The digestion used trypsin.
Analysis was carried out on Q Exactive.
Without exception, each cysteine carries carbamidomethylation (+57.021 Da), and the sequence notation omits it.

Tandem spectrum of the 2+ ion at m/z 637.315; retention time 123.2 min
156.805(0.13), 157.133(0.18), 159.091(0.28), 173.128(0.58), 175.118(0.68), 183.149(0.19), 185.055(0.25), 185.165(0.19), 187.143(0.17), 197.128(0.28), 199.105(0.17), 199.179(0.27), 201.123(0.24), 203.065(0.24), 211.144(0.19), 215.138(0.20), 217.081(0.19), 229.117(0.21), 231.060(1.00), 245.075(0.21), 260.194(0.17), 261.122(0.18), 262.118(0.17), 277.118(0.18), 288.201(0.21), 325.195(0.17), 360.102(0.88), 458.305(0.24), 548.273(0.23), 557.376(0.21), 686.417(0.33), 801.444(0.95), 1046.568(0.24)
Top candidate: DDEIDEVLGLR - 99%
Formula: C53H88N14O22; Calculated mass: 1272.6198 Da; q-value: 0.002; Stretches of unproven order: L8-G9
Peak assignments: 175.118 (y1) | 201.123 (int(ID-CO)) | 203.065 (a2) | 217.081 (int(DE-CO)) | 229.117 (int(ID)) | 231.060 (b2) | 245.075 (int(DE)) | 288.201 (y2) | 360.102 (b3) | 458.305 (y4) | 557.376 (y5) | 686.417 (y6) | 801.444 (y7)